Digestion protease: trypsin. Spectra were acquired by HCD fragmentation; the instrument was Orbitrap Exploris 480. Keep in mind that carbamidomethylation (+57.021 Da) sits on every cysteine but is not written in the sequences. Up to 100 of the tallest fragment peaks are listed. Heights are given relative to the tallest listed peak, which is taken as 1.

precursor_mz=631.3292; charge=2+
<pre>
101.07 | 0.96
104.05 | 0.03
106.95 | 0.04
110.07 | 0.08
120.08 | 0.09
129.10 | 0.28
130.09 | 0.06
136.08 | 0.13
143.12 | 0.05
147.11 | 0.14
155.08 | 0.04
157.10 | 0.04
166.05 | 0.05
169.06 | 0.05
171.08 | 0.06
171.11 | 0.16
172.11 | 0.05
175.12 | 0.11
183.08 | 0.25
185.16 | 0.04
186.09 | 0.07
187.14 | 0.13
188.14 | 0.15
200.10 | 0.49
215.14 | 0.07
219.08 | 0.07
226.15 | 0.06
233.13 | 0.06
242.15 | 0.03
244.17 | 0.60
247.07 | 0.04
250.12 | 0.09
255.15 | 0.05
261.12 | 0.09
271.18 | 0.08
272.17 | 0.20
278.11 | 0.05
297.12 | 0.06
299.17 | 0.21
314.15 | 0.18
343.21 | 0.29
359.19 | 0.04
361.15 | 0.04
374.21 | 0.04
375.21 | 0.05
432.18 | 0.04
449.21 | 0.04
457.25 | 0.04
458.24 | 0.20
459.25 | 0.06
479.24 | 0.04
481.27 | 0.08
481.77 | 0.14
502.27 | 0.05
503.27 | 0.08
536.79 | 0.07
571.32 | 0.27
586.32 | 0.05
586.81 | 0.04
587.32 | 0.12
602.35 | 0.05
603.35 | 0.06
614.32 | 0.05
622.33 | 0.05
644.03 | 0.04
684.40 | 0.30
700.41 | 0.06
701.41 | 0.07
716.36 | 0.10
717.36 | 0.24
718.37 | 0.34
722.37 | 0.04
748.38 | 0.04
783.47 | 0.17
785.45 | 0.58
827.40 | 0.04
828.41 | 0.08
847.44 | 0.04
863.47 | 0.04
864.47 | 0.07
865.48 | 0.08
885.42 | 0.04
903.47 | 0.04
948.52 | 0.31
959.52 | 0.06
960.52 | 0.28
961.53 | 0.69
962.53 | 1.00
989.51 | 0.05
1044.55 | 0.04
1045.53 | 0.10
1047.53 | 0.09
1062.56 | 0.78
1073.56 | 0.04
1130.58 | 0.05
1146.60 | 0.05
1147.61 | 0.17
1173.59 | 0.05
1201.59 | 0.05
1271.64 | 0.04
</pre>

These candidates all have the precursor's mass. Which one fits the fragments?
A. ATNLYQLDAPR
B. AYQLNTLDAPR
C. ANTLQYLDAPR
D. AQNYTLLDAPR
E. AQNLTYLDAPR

The peptide is AQNYTLLDAPR (D).

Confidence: very strong, 99%
Assigned peaks: 101.07 imm(Q), 136.08 imm(Y), 175.12 y(1), 183.08 b(2)-NH3, 200.10 b(2), 255.15 y(2)-NH3, 272.17 y(2), 297.12 b(3)-NH3, 314.15 b(3), 343.21 y(3), 458.24 y(4), 571.32 y(5), 586.81 y(10)-H2O²⁺, 622.33 precursor-H2O²⁺, 684.40 y(6), 785.45 y(7), 948.52 y(8), 1044.55 y(9)-H2O, 1045.53 y(9)-NH3, 1062.56 y(9), 1173.59 y(10)-NH3